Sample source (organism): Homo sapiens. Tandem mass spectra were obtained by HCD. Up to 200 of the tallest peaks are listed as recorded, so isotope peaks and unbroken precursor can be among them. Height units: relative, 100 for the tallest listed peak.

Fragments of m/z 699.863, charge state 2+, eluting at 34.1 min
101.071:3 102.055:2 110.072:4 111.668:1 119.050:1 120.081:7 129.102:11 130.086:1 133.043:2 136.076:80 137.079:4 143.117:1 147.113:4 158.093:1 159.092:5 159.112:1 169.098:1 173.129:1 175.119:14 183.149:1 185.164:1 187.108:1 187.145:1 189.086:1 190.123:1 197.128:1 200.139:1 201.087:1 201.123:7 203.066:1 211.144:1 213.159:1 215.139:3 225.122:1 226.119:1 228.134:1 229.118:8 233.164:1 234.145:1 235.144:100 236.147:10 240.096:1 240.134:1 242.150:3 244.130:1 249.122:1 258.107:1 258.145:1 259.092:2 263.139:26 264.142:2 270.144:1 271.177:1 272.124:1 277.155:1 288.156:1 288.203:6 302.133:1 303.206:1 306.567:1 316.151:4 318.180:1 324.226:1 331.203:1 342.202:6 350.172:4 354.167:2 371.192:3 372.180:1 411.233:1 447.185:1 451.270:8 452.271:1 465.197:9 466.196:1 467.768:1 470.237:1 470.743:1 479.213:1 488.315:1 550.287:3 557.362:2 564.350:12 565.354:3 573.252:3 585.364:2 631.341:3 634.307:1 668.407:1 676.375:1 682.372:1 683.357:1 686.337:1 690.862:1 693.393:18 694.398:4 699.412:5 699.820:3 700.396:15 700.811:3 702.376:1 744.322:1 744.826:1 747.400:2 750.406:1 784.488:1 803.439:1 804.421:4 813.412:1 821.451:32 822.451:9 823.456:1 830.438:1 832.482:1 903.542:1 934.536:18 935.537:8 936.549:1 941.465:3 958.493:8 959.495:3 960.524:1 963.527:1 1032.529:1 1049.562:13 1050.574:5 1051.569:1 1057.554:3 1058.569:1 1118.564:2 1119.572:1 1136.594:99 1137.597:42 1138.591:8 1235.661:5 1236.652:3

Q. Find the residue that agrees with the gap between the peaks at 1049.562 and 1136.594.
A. They sit 87.032 apart, and that matches serine (S) (residue mass 87.032).

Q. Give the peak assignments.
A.
a2 235.144
y9 1136.594
immonium Y 136.076
y9 isotope 1137.597
y6 821.451
b2 263.139
y7 934.536
y5 693.393
y1 175.119
y8 1049.562
y4 564.350
a2 isotope 236.147
y6 isotope 822.451
b4 465.197
y3 451.270
y9 2nd isotope 1138.591
y7 isotope 935.537
int(DI) 229.118
int(DI-CO) 201.123
y2 288.203
y8 isotope 1050.574
y10 1235.661
y5 isotope 694.398
b3 350.172
int(SDI) 316.151
y6-NH3 804.421
immonium Y isotope 137.079
int(IQ) 242.150
y4 isotope 565.354
immonium Q 101.071
int(IQE) 371.192
immonium E 102.055
b2 isotope 264.142
b4-H2O 447.185
int(SD) 203.066
y6-H2O 803.439
y6 2nd isotope 823.456
int(VSD) 302.133
y8 2nd isotope 1051.569
int(QE) 258.107
int(LY) 277.155
int(VS-H2O) 169.098
p-H2O 2+ 690.862
y8-NH3 1032.529
int(VS) 187.108
y6 2+ 411.233
y2-NH3 271.177
int(QE-H2O) 240.096
int(VS-CO) 159.112
y1-NH3 158.093
y7 2+ 467.768
y3 isotope 452.271

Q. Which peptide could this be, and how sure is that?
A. YVSDIQELYIR
Assignment confidence: 99%

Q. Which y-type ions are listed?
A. y1, y2, y3, y4, y5, y6, y7, y8, y9 and y10.